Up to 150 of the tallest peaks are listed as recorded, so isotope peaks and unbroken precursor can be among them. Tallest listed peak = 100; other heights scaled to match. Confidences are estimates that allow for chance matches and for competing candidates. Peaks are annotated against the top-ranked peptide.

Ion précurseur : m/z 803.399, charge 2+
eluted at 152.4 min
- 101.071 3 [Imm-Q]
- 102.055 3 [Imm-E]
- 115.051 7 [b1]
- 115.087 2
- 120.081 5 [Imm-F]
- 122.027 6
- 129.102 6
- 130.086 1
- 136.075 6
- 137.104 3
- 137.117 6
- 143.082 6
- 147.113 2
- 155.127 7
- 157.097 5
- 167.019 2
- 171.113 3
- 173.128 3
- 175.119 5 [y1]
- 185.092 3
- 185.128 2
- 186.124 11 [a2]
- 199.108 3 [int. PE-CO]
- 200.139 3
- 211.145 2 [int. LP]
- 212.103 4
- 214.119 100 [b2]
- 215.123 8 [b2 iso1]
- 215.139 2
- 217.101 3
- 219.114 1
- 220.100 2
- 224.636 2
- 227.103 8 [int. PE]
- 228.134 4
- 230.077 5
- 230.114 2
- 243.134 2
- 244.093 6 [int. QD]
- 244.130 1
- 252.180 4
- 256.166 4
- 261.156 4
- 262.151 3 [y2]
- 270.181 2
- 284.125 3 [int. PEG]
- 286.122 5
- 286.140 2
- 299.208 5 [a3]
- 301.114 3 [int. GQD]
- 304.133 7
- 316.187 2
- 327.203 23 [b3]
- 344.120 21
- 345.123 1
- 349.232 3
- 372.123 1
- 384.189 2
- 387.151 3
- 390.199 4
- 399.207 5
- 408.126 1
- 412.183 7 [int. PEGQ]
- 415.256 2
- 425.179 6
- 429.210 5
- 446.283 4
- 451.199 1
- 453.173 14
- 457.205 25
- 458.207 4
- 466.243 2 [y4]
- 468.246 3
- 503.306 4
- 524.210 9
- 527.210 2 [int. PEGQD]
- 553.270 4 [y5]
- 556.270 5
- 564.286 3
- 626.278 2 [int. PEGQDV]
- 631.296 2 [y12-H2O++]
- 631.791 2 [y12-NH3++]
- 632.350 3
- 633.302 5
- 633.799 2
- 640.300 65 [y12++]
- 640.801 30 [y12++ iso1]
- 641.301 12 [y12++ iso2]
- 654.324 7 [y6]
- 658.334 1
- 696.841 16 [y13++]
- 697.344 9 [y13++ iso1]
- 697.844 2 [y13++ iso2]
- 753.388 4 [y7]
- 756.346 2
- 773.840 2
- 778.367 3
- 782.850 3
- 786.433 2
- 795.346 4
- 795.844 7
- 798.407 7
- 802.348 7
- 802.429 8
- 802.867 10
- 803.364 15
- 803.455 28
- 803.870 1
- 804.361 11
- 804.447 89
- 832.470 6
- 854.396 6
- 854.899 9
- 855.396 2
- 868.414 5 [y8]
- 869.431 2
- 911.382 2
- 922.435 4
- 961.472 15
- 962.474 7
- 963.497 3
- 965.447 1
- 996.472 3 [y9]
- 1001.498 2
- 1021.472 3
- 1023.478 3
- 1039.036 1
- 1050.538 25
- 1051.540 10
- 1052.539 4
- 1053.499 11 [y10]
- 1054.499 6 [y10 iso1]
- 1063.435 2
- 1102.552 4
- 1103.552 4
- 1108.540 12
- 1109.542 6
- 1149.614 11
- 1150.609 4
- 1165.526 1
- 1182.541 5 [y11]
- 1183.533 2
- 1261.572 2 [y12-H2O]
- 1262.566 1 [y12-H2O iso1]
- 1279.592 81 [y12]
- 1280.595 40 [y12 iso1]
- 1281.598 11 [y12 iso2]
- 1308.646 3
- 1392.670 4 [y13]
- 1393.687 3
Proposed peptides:
1. (+43.01)-AVLPEGQDVTSGFSR 99%
Modifications: carbamylation on the N-terminus; Chemical formula: C68H108N20O25; Theoretical neutral mass: 1604.7794 Da; Matched intensity: 46%; Backbone bonds with an ion: 13 of 14; Organism: Homo sapiens; Residues whose order the peaks leave open: G12-F13

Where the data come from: Source organism: Homo sapiens. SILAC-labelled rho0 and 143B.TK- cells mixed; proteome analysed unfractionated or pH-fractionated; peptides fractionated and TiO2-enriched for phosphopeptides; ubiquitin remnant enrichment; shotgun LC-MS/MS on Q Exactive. Sample details: material: cells; strain: 143B.TK- and its rho0 derivative (mixed); method: SILAC labelling, Q Exactive; silac mix: rho0 cells versus parental 143B.TK- cells. Protein digestion was performed with trypsin. Fragmentation by HCD.